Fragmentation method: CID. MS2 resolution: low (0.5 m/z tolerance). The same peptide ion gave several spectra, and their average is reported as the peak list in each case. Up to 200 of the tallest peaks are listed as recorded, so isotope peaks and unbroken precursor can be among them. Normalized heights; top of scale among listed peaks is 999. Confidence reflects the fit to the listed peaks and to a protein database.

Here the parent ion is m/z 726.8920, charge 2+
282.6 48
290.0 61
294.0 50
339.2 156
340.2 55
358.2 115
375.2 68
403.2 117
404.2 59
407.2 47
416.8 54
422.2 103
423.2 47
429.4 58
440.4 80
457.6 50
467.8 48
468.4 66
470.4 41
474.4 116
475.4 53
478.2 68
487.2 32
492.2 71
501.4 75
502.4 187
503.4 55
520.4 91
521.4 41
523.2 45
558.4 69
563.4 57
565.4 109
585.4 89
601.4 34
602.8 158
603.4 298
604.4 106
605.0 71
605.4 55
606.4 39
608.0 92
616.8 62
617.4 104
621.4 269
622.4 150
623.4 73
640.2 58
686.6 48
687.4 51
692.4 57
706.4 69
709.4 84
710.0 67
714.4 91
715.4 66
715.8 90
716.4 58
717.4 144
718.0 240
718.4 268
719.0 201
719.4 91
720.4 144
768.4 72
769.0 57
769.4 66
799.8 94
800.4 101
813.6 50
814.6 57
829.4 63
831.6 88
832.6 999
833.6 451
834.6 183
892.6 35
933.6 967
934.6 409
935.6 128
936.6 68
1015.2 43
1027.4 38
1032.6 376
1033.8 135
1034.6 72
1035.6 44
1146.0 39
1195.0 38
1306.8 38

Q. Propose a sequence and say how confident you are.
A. GYSIVTPLGSAM(ox)LK
Conf.: firm, 99%

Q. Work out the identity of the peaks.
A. 403.2 (b4-H2O); 416.8 (y8(2+)); 478.2 (y4); 502.4 (b5-H2O); 503.4 (b5-H2O isotope); 520.4 (b5); 521.4 (b5 isotope); 565.4 (y5); 603.4 (b6-H2O); 608.0 (y12-H2O(2+)); 621.4 (b6); 622.4 (y6); 623.4 (y6 isotope); 718.0 (parent-H2O(2+)); 813.6 (b8-H2O); 831.6 (b8); 832.6 (y8); 833.6 (y8 isotope); 933.6 (y9); 934.6 (y9 isotope); 1032.6 (y10); 1306.8 (b13)

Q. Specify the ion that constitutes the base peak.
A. The identity of the m/z 832.6 peak is y8: the last 8 residues (PLGSAMLK), charge 1+.

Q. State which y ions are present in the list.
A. y4, y5, y6, y8, y9 and y10.